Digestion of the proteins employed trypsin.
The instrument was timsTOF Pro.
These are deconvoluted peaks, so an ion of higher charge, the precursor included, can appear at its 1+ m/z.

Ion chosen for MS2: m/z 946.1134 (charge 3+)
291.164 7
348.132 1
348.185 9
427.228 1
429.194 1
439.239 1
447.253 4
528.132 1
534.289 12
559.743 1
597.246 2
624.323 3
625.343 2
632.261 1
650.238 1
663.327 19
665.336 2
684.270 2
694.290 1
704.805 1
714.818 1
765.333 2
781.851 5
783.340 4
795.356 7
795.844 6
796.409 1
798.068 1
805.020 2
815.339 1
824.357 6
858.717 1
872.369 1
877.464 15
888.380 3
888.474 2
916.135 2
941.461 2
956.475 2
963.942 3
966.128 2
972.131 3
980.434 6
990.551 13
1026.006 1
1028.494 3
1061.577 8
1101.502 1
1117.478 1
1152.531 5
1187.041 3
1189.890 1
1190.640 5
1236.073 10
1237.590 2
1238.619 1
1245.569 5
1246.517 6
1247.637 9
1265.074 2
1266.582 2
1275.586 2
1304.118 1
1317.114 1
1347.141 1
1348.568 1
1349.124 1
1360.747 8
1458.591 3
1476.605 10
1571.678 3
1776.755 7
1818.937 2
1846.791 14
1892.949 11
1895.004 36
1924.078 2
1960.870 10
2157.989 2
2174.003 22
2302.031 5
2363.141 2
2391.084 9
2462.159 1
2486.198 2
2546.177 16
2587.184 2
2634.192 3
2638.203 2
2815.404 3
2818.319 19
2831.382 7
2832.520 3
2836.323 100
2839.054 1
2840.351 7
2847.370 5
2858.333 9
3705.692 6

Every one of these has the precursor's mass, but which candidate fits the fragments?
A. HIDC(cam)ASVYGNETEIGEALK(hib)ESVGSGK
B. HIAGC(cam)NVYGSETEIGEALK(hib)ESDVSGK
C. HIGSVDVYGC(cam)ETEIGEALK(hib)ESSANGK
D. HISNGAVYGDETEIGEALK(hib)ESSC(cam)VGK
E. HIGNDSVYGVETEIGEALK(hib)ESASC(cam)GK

Choose A, HIDC(cam)ASVYGNETEIGEALK(hib)ESVGSGK.

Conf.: highly likely
Peak labels: y3 at 291.164; y4 at 348.185; y5 at 447.253; y6 at 534.289; y7 at 663.327; y8 at 877.464; y8 2+ at 439.239; y9 at 990.551; y10 at 1061.577; y11 at 1190.640; y12 at 1247.637; y12 2+ at 624.323; y13 at 1360.747; y23 2+ at 1236.073; b5 at 597.246; b6 at 684.270; b7 at 783.340; b10 at 1117.478; b11 at 1246.517; b13 at 1476.605; b14 2+ at 795.356; b16 2+ at 888.380; b17 at 1846.791; b18 2+ at 980.434; b19 at 2174.003; b23 at 2546.177; b24 2+ at 1317.114; b7-H2O at 765.333; b13-H2O at 1458.591; b14-H2O at 1571.678; b15-NH3 2+ at 815.339; b21-NH3 2+ at 1187.041; b23-NH3 2+ at 1265.074; precursor at 2836.323